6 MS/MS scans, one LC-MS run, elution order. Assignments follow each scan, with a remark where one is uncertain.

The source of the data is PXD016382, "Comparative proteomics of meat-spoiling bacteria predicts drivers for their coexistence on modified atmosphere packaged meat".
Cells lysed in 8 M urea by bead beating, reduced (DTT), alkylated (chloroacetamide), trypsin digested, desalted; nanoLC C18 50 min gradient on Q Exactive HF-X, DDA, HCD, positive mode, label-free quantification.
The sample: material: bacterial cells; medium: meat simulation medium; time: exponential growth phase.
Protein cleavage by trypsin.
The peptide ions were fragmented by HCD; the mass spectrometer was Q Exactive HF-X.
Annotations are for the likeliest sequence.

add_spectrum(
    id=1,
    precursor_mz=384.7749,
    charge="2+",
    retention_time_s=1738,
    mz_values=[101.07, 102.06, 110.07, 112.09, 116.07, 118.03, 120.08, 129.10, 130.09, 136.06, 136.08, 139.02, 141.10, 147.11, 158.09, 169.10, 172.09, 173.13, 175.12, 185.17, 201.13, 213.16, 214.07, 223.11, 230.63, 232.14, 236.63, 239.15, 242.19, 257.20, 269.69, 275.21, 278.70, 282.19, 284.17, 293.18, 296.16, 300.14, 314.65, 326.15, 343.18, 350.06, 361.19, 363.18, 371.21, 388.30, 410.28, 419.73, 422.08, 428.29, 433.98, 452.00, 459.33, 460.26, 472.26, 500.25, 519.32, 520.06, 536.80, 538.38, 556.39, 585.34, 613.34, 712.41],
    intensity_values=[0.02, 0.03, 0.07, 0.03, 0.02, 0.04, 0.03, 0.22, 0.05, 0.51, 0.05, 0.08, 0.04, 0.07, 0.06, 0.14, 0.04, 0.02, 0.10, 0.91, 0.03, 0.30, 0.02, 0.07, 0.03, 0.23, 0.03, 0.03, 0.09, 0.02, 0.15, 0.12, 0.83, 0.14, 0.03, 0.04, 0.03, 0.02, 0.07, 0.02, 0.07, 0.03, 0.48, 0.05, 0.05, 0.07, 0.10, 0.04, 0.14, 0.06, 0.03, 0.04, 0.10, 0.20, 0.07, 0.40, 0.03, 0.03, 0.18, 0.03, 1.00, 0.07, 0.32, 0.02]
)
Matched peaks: y5 (556.39) | a2 (185.17) | y5(2+) (278.70) | b2 (213.16) | y1-18 (129.10) | internal-PA (169.10) | internal-PAI (282.19) | y2 (275.21) | y4 (459.33) | internal-PAIK (410.28) | internal-IK (242.19) | y1 (147.11) | y3 (388.30) | y1-17 (130.09) | internal-PA-28 (141.10) | y2-18 (257.20)
Candidate sequences: {"LVPAIKK": 0.90}
Calculated monoisotopic mass: 767.5269 Da

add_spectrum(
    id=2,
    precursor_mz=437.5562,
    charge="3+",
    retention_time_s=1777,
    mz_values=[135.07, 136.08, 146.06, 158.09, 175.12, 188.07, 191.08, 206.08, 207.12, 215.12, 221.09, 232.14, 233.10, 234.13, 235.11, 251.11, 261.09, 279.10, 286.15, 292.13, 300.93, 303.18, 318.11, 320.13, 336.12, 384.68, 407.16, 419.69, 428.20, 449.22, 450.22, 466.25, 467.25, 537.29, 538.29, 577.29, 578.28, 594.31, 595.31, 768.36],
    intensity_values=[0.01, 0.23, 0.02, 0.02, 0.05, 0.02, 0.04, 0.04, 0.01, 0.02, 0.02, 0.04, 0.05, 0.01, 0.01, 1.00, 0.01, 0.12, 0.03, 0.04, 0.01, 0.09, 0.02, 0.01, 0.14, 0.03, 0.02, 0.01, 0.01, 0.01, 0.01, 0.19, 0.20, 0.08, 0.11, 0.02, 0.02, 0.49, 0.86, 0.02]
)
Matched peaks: nothing assigned
Candidate sequences: no reliable match

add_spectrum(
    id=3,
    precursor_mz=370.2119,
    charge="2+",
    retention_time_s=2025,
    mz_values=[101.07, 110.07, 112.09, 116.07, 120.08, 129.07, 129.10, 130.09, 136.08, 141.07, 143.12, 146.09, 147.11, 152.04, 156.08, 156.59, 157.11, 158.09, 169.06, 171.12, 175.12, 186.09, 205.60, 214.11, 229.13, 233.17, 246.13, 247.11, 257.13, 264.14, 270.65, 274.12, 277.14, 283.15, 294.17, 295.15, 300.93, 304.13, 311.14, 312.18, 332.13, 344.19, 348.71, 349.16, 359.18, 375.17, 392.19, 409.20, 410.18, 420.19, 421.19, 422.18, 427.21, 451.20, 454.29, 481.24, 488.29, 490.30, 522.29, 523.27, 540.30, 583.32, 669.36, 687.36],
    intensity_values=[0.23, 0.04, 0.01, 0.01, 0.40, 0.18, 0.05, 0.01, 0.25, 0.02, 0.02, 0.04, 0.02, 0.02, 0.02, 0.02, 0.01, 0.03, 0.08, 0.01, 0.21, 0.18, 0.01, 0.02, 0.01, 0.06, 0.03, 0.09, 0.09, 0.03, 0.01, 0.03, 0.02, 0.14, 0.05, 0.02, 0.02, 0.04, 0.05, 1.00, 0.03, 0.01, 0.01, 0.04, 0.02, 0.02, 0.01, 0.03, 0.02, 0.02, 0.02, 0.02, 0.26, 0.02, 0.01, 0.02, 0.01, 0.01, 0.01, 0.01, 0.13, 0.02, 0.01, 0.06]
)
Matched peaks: nothing assigned
Candidate sequences: no reliable match

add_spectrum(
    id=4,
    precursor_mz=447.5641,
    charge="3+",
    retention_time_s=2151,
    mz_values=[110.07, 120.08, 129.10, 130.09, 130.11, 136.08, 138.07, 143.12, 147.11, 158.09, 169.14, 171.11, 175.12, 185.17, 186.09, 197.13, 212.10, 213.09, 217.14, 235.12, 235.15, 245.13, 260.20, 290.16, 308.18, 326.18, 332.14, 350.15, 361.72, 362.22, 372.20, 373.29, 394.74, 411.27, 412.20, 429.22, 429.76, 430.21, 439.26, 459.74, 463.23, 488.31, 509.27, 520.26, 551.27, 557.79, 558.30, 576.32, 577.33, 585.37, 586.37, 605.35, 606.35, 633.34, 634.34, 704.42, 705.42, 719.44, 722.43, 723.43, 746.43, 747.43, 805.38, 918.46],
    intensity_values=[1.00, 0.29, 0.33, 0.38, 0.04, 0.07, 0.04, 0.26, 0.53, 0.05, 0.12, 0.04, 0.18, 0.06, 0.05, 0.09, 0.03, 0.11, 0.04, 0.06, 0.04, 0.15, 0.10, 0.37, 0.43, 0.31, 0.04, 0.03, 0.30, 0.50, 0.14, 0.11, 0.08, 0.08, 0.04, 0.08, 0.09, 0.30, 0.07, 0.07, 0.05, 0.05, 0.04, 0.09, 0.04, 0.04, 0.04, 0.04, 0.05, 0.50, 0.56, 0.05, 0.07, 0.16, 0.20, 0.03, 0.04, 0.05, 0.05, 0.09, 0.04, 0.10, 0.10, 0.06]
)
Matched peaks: nothing assigned
Candidate sequences: unknown

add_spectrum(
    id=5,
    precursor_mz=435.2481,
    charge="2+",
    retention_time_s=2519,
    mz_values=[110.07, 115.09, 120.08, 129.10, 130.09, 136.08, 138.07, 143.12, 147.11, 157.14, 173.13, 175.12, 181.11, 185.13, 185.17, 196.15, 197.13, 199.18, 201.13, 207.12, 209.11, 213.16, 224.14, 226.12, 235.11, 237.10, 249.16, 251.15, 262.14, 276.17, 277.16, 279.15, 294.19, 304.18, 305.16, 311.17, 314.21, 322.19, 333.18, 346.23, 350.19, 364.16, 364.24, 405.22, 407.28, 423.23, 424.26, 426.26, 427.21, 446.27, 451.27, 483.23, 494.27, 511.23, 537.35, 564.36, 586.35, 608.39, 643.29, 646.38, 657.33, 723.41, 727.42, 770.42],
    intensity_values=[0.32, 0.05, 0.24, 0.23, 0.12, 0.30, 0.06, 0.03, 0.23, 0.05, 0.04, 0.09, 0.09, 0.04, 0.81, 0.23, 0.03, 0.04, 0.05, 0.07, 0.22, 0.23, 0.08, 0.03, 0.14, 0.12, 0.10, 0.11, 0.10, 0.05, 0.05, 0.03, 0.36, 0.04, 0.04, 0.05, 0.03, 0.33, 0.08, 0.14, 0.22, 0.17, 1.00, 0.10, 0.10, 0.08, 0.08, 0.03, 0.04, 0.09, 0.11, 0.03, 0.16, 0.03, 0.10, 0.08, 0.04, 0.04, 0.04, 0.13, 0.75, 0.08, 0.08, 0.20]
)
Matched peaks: a2 (185.17) | y5 (657.33) | y2 (294.19) | Y immonium (136.08) | F immonium (120.08) | y1-18 (129.10) | b2 (213.16) | y1 (147.11) | y6 (770.42) | y4 (494.27) | y1-17 (130.09) | y3-18 (405.22) | y3 (423.23) | y2-17 (277.16) | y2-18 (276.17) | internal-YAEF (511.23)
Candidate sequences: {"VLYAEFK": 0.98}
Calculated monoisotopic mass: 868.4695 Da
Taxon: Leuconostoc gasicomitatum

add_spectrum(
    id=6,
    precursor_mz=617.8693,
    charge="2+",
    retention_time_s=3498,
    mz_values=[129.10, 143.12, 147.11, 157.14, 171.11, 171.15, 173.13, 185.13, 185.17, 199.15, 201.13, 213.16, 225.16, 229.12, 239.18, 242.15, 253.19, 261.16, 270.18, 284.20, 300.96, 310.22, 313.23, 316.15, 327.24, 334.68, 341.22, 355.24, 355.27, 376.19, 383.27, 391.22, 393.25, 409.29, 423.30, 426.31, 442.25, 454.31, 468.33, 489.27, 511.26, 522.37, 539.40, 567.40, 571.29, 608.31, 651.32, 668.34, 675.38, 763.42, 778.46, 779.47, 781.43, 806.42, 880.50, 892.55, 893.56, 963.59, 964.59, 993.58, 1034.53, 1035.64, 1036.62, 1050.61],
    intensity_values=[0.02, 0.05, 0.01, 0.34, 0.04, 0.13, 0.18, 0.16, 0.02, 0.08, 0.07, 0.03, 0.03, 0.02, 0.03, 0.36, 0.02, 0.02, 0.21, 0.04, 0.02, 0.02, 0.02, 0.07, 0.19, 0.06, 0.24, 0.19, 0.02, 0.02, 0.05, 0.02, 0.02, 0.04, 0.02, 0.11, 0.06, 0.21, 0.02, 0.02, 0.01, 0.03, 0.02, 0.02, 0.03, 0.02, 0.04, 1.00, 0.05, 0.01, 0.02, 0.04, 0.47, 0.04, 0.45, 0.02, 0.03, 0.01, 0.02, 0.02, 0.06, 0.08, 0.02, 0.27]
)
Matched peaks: nothing assigned
Candidate sequences: not identified